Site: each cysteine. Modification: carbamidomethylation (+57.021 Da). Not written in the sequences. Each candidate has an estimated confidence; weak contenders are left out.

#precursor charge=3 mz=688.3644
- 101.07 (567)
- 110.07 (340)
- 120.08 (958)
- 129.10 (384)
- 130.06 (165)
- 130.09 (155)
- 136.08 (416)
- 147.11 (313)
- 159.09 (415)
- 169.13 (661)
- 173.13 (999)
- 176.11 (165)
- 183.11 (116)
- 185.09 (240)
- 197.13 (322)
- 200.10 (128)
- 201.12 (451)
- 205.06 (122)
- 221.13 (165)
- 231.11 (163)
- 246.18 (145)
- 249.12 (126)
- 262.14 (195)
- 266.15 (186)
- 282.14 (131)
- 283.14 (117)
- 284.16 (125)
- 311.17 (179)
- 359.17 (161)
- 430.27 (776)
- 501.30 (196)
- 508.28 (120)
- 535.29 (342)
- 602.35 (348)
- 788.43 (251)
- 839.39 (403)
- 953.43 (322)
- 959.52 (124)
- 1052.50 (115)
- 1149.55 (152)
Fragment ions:
147.11 y1
246.18 y2
430.27 y4
501.30 y5
602.35 y6
788.43 y7
249.12 b2
129.10 y1-H2O
130.09 y1-NH3
231.11 b2-H2O
359.17 b3-H2O
221.13 a2
266.15 int(VSP-H2O)
284.16 int(VSP)
101.07 immonium Q
120.08 immonium F
159.09 immonium W
Proposed sequence: FTQVSPTTLTAQWTAPSVK (90%)
PTMs: none
Elemental formula: C94H147N23O29
Calculated monoisotopic mass: 2062.0735 Da
Precursor mass error: -1.0 ppm
Intensity explained: 46%
Cleavages seen: 7 of 18
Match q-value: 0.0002
Measured neutral mass: 2062.071 Da
Stretches of unproven order: F1-T2, Q3-Q12, P16-S17

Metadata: The biological source of the sample is Rattus norvegicus. Recorded for this sample: method: nanoLC-MS/MS, data-dependent acquisition, label-free. For digestion, trypsin was used.